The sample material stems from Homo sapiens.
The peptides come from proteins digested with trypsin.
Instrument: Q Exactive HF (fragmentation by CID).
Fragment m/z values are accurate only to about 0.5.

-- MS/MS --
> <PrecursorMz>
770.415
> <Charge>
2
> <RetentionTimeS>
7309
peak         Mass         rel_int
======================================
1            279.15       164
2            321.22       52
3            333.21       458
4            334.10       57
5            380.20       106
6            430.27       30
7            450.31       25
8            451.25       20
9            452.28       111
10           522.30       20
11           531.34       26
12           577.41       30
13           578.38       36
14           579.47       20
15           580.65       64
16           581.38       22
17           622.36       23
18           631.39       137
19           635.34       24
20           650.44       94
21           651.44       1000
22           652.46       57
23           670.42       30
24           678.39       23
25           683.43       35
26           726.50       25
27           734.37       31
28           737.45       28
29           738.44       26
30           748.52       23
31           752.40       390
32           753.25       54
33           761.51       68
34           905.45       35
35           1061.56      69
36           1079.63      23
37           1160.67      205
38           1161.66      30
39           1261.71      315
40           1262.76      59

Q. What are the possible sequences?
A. [TMTpro]-LDDGSIGVVTPY
ID confidence: 99%
Alternatives: none

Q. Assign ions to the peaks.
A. 1261.71: b10, 1160.67: b9, 279.15: y2, 631.39: b3-NH3 or b10²⁺, 380.20: y3, 1061.56: b8, 761.51: precursor-H2O²⁺, 1262.76: b10 isotope, 578.38: y5, 905.45: b6, 1161.66: b9 isotope, 635.34: y6, 748.52: y7

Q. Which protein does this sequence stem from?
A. Probable helicase with zinc finger domain (HELZ, P42694), residues 945 to 956.